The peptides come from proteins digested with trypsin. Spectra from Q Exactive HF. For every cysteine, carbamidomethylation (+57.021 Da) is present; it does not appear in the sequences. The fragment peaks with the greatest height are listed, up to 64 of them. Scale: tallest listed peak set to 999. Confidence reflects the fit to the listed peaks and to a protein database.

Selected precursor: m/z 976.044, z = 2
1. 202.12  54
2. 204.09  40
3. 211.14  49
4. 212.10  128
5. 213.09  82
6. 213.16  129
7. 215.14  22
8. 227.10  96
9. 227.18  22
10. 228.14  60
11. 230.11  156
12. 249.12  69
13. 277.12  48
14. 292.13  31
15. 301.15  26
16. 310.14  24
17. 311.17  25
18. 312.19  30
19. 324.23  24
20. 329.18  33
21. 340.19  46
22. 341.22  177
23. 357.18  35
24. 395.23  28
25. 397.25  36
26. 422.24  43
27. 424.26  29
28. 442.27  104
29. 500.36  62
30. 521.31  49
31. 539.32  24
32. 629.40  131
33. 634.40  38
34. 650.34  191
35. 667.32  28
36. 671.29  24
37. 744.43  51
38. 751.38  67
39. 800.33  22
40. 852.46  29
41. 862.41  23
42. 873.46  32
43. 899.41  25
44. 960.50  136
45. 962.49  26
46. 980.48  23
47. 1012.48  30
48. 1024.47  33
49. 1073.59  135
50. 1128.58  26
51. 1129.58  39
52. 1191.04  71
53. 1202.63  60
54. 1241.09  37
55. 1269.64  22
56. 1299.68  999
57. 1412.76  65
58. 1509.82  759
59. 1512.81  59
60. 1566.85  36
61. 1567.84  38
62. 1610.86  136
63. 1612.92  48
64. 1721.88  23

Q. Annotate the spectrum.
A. 202.12 [internal-QT-CO]; 211.14 [internal-PI]; 212.10 [internal-QT-H2O]; 213.16 [b2+]; 227.10 [internal-PE]; 227.18 [internal-LL]; 228.14 [internal-VQ]; 230.11 [internal-QT]; 311.17 [internal-VQT-H2O]; 312.19 [internal-TPI]; 329.18 [internal-VQT]; 340.19 [internal-IPE]; 341.22 [b3+]; 424.26 [b4-H2O+]; 442.27 [b4+]; 500.36 [y4+]; 521.31 [b5-H2O+]; 539.32 [b5+]; 629.40 [y5+]; 634.40 [b6-H2O+]; 650.34 [y11++]; 671.29 [internal-PEISED]; 744.43 [y6+]; 873.46 [y7+]; 960.50 [y8+]; 1073.59 [y9+]; 1202.63 [y10+]; 1299.68 [y11+]; 1412.76 [y12+]; 1509.82 [y13+]; 1610.86 [y14+]

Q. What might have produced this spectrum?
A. {"LVQTPIPEISEDEVLLR": "very high, 99%"}

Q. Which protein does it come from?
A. Sorbitol dehydrogenase (LOC113523446, A0ABM3MLV7), residues 18 to 34.

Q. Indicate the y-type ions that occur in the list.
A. y4, y5, y6, y7, y8, y9, y10, y11, y12, y13 and y14.

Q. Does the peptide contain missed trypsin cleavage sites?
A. Zero missed sites.

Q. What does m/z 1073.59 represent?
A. The peak at m/z 1073.59 belongs to y9+, i.e. the last 9 residues (ISEDEVLLR), charge 1+.